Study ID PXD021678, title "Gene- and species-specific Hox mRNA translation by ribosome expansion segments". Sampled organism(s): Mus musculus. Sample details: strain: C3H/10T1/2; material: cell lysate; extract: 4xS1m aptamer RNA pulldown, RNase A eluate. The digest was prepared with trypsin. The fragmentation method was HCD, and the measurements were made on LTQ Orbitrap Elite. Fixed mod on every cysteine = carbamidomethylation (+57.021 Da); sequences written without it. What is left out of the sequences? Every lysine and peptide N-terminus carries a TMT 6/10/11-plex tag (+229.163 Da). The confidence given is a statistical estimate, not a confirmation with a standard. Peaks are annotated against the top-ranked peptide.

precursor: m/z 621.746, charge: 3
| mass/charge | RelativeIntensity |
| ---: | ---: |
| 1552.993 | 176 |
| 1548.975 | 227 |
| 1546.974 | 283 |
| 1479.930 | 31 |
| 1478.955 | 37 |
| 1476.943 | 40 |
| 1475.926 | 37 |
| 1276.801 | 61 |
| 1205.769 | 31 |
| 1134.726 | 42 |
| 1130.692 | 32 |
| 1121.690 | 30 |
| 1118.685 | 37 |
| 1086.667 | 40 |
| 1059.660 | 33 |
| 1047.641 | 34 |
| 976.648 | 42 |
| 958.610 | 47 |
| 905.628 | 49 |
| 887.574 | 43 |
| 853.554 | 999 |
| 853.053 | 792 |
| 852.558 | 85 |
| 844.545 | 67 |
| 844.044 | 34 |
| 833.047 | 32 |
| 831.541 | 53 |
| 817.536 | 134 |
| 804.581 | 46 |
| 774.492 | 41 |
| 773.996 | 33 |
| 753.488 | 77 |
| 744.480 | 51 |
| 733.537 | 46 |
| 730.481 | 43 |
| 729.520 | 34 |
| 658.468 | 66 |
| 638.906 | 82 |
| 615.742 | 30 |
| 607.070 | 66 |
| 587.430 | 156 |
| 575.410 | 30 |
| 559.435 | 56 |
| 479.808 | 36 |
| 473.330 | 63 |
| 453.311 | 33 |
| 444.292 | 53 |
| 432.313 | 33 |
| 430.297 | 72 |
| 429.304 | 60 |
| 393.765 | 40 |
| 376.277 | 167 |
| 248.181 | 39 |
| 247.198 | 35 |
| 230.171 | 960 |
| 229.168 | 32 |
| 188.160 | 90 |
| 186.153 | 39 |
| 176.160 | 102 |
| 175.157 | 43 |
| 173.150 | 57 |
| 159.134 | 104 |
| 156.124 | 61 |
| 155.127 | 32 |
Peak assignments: 230.171 -> whole tag, 376.277 -> y1, 393.765 -> b4^2, 444.292 -> b5^2, 453.311 -> y4^2, 479.808 -> b6^2, 559.435 -> a1, 587.430 -> b1, 615.742 -> parent-18^3, 638.906 -> y9^2, 658.468 -> b2, 733.537 -> y2, 744.480 -> b9^2, 804.581 -> y3, 887.574 -> b5, 905.628 -> y4, 958.610 -> b6, 976.648 -> y5, 1059.660 -> b7, 1130.692 -> b8, 1134.726 -> y7, 1205.769 -> y8, 1276.801 -> y9
Sequence: KAAGTATAKK
Certainty: 99%
Also possible: -
PTMs: only the fixed ones
Theoretical neutral mass: 1862.2125 Da
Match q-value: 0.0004
From protein: Histone H1.4 (H1-4, P43274)
Position in protein: 140-149
Neutral mass: 1862.216 Da